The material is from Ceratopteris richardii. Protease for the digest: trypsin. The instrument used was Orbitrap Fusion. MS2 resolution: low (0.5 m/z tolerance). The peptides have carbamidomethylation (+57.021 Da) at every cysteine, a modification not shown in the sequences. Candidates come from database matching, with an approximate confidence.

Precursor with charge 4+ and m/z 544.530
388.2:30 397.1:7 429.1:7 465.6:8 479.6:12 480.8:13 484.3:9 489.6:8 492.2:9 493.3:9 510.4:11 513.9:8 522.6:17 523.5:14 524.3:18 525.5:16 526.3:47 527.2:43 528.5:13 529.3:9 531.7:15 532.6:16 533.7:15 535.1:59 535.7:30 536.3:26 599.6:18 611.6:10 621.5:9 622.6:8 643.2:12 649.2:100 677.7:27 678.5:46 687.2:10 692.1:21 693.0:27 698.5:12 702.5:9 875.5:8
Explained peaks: b7^2 (397.1) | b10^2 (489.6) | y12^2 (599.6) | y19^3 (611.6) | y20^3 (649.2) | y15^2 (692.1) | y21^3 (693.0)
Suggested sequence: VMIHQPSGGASGQASDIAIHAK (fairly high)
PTMs: none; Monoisotopic mass: 2174.0902 Da; Share of listed intensity explained: 24%; Organism: Ceratopteris richardii; Residues the ladder does not order: H4-S7, G8-A10, S11-K22